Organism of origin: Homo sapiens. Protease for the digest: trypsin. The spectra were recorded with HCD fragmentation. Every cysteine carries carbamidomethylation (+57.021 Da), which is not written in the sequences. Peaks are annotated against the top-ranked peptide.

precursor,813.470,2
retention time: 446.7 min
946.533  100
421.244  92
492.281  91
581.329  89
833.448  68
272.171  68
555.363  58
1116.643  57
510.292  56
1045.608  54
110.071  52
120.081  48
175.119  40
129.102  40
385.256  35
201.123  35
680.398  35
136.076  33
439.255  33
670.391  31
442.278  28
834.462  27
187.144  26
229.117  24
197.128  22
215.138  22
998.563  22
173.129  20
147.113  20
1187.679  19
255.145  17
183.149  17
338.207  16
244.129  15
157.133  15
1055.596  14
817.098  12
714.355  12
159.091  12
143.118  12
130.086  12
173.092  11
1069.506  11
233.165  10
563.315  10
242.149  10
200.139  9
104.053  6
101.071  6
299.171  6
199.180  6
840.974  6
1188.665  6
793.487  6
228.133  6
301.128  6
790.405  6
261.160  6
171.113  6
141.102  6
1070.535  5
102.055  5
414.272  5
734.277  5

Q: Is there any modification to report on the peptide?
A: Yes. The peptide carries the following: cyclisation to pyroglutamate on the N-terminus.

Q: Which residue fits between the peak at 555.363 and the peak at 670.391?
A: The interval measures 115.028 and matches aspartate (D), residue mass 115.027.

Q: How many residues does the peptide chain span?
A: 15 amino acid residues.

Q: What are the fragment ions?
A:
* 101.07 = imm Q
* 136.08 = imm Y
* 143.12 = internal AV-CO
* 171.11 = internal AV
* 173.09 = internal TA
* 175.12 = y1
* 187.14 = internal LT-CO
* 197.13 = a2
* 201.12 = internal DI-CO
* 215.14 = internal LT
* 229.12 = internal DI
* 242.15 = internal AAV
* 244.13 = internal TAA
* 255.15 = y2-NH3
* 272.17 = y2
* 338.21 = b3
* 385.26 = y3
* 421.24 = b4-H2O
* 439.26 = b4
* 442.28 = y4
* 492.28 = b5-H2O
* 510.29 = b5
* 555.36 = y5
* 563.32 = b6-H2O
* 581.33 = b6
* 670.39 = y6
* 680.40 = b7
* 793.49 = b8
* 833.45 = y7
* 946.53 = y8
* 1045.61 = y9
* 1116.64 = y10
* 1187.68 = y11

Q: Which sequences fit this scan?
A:
#1 (-17.03)-QILTAAVLYDIGLPR - firm

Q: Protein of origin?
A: Maestro heat-like repeat-containing protein family member 2B (MROH2B, Q7Z745), residues 256 to 270.

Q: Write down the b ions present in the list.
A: b3, b4, b5, b6, b7 and b8.

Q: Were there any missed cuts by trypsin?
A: No site was missed.